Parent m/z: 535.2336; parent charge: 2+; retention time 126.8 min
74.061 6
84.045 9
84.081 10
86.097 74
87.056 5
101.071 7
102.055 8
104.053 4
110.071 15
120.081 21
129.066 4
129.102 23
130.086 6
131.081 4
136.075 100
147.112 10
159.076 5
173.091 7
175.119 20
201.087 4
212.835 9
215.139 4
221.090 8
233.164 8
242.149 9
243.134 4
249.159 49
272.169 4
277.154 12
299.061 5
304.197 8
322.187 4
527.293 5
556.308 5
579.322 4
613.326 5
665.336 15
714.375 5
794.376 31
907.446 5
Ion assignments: 84.045 immonium E-H2O; 86.097 immonium L/I; 102.055 immonium E; 136.075 immonium Y; 175.119 y1; 221.090 b2
Candidate: YGAELEAC[Carboxymethyl]R
Chance of being right: 90%
PTMs: carboxymethylation on C8 | Monoisotopic mass: 1068.4546 Da | Precursor mass error: -1.8 ppm | Intensity explained: 41% | Backbone bonds with an ion: 2 of 8 | From protein: Mitochondrial potassium channel ATP-binding subunit (ABCB8, U3F3I1) | Protein positions: 340-348 | Protein's organism: Callithrix jacchus | Precursor neutral mass: 1068.453 Da | Stretches of unproven order: Y1-G2, A3-C8

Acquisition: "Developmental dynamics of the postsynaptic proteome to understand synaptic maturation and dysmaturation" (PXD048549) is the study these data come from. The study's record names Callithrix jacchus and Mus musculus. Recorded for this sample: health: normal; time: adult; extract: postsynaptic density fraction. Protein digestion was performed with trypsin. Fragmentation by HCD; spectra measured on Q Exactive HF-X.